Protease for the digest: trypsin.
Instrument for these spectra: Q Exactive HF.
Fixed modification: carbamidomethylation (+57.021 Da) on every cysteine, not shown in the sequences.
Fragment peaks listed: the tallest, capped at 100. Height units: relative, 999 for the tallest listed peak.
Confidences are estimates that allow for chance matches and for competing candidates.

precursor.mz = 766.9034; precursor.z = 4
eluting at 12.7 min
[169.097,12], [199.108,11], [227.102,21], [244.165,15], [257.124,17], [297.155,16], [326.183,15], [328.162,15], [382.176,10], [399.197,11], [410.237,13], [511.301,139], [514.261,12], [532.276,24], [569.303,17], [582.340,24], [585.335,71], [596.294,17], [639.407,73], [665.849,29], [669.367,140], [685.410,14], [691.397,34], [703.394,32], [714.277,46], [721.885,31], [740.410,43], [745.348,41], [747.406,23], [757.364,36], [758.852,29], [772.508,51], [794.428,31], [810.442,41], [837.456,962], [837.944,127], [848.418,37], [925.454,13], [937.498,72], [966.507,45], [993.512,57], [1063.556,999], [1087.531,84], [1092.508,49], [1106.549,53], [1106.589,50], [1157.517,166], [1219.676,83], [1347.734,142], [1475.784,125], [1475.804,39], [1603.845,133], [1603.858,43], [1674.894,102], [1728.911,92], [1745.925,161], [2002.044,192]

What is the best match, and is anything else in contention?
KEQAKPQPAQLQQQAAQQPEPASAPAPAR (confidence 0.99)

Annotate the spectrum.
y11 1063.56; y9 837.46; b18 2002.04; b16 1745.93; b12 1347.73; y7 669.37; y5 511.30; b15^2 837.94; b15 1674.89; b16-NH3 1728.91; b11 1219.68; b17^2 937.50; b5 585.34; b10 1106.59; y10 966.51; y8 740.41; b14 1603.86; b7 810.44; b13 1475.80; b12-NH3^2 665.85; y6 582.34; y11^2 532.28; int. PE 227.10; int. QQ 257.12; int. QPA 297.16; int. QQA 328.16; y3-NH3 326.18; int. PAQL 410.24; int. PA 169.10; int. PE-CO 199.11; int. QQAA 399.20

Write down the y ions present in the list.
y5, y6, y7, y8, y9, y10 and y11.

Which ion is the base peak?
m/z 1063.556 is due to y11, that is, the last 11 residues (PEPASAPAPAR), charge 1+.

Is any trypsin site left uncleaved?
The enzyme failed to cut after K1, giving a count of 1.